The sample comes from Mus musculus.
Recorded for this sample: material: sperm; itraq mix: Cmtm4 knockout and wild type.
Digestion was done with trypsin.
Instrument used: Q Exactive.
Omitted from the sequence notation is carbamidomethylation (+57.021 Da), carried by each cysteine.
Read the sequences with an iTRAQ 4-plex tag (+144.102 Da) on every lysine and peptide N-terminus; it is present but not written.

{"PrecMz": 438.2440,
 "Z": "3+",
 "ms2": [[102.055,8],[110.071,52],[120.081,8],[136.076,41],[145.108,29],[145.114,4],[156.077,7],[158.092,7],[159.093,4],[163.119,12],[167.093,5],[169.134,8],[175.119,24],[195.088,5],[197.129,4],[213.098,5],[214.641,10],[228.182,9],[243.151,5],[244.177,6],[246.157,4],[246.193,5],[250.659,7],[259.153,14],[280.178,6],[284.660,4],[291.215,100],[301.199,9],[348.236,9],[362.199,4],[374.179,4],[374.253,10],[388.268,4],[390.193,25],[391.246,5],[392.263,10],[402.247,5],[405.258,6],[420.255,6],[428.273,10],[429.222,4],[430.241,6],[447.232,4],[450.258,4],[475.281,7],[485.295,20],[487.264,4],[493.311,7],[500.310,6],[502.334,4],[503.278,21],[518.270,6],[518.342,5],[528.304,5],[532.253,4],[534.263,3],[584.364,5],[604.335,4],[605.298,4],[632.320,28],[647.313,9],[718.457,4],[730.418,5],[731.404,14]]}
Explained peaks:
291.215 → y1 +K
428.273 → y2 +H
214.641 → y2 2+
485.295 → y3 +G
243.151 → y3 2+
584.364 → y4 +V
259.153 → b1 +N
390.193 → b2 +M
503.278 → b3 +L
632.320 → b4 +E
362.199 → a2
475.281 → a3
167.093 → internal-GH-CO
169.134 → internal-PV-CO
195.088 → internal-GH
197.129 → internal-PV
102.055 → Imm-E
110.071 → Imm-H
145.108 → whole tag
Best hit: NMLEPVGHK, 90%
Monoisotopic mass: 1311.7213 Da; Precursor error: -8.4 ppm; Matched intensity: 53%; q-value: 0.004; Source protein: Phospholipase B1, membrane-associated (Plb1, Q3TTY0); Taxon: Mus musculus; Precursor neutral mass: 1311.710 Da; Order not fixed by the main ion series: none